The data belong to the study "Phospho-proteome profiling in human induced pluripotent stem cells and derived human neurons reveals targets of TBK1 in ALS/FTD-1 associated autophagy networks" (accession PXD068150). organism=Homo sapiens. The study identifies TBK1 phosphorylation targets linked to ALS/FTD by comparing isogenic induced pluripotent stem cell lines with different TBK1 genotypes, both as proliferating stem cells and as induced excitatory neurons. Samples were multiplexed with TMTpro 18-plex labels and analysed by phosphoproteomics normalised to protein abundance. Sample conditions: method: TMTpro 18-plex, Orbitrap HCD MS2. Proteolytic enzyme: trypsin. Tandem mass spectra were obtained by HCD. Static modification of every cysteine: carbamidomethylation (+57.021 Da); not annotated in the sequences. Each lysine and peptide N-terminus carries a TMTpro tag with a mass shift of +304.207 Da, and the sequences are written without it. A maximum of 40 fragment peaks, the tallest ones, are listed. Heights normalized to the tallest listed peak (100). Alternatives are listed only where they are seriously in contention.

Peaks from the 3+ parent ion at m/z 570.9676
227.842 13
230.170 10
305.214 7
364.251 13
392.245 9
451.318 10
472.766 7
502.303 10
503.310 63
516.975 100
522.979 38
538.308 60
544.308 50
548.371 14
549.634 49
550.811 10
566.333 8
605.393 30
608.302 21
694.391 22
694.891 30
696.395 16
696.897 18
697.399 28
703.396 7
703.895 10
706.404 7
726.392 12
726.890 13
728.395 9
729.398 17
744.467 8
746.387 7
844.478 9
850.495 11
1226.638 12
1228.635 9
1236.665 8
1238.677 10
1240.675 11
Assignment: SM(+15.99)S(+79.97)PFRGPK - 98%
PTMs: oxidation on M2 and phosphorylation on S3
Chemical formula: C60[13C]14H122N15[15N]4O22PS
Calculated mass: 1709.8821 Da
Mass error: -0.7 ppm
Marked peaks:
451.318  y_1 +K
548.371  y_2 +P
605.393  y_3 +G
503.310  y_6++ +PFR
392.245  b_1 +S
744.467  y_4-NH3
608.302  b_3-H3PO4
364.251  a_1
538.308  prec-H3PO4+++
549.634  prec-CH4SO+++
305.214  whole tag